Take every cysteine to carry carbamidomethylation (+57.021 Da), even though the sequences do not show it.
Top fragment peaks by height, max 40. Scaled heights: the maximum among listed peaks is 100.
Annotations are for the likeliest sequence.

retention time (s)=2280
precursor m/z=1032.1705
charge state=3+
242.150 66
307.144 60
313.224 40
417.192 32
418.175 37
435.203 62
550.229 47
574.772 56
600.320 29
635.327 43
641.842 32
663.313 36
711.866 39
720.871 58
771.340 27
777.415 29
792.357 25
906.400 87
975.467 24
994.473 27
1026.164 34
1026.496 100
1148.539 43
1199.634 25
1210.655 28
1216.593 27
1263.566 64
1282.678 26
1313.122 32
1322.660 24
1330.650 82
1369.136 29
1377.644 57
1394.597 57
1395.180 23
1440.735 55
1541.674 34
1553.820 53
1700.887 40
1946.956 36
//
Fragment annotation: 307.144 (y2+ +CK), 435.203 (y3+ +Q), 550.229 (y4+ +D), 663.313 (y5+ +L), 792.357 (y6+ +E), 906.400 (y7+ +N), 1148.539 (y9+ +NK), 574.772 (y9++), 1263.566 (y10+ +D), 1394.597 (y11+ +M), 1541.674 (y12+ +F), 771.340 (y12++), 1313.122 (y21++), 1377.644 (y22++ +E), 975.467 (y24+++ +AV), 994.473 (y25+++ +G), 242.150 (b3+ +IGA), 1210.655 (b11+), 1440.735 (b13+ +TE), 720.871 (b13++), 1553.820 (b14+ +L), 777.415 (b14++), 1700.887 (b15+ +F), 1946.956 (b17+ +MD), 1216.593 (b21++), 1330.650 (b23++ +LD), 417.192 (y3-H2O+), 418.175 (y3-NH3+), 1369.136 (y22-NH3++), 711.866 (b13-H2O++), 1026.164 (prec-H2O+++), 1026.496 (prec-NH3+++)
Possible sequences:
- IGAVEEELNRVTELFMDNKNELDQCK [confident, 99%]
Formula: C130H212N36O47S2 | Mass error: +4.8 ppm | Explained intensity: 86% | Source protein: Kinesin-like protein KIF11 (KIF11, P52732) | Position in protein: 426-451 | Taxon: Homo sapiens | Precursor neutral mass: 3093.490 Da

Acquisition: The sample derives from Homo sapiens. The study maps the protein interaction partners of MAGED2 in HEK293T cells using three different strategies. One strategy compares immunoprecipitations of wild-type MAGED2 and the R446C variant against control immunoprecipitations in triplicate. Sample details: strain: HEK293T; material: cells; treatment: control immunoprecipitation. Cleavage enzyme: trypsin. Which fragmentation method? HCD.